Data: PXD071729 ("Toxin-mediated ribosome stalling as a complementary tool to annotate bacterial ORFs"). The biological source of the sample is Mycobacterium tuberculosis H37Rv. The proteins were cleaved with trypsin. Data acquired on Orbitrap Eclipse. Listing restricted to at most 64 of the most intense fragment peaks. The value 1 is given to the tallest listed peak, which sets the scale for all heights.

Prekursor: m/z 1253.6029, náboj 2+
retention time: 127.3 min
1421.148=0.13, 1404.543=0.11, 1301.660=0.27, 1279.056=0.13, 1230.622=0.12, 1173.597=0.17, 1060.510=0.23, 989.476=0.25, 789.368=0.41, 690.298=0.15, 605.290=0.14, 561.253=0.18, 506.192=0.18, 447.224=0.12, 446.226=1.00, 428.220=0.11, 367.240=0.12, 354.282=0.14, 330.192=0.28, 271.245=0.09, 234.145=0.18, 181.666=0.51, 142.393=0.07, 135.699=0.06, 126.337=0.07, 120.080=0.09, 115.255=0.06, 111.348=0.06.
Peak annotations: 234.145 -> y2 +SK; 446.226 -> y4 +PD; 561.253 -> y5 +D; 690.298 -> y6 +E; 789.368 -> y7 +V; 989.476 -> y9 +TV; 1060.510 -> y10 +A; 1173.597 -> y11 +L; 1301.660 -> y13 +GA; 605.290 -> b6; 428.220 -> y4-H2O; 120.080 -> F immonium
Possible sequences:
* LTFGGEDIGWEGALATVVEDPDSK [0.90]
Formula: C111H168N26O40
Matched intensity: 58%
Bonds covered: 10 of 23
Protein match: Conserved protein (Rv3304, O53356)
Protein's organism: Mycobacterium tuberculosis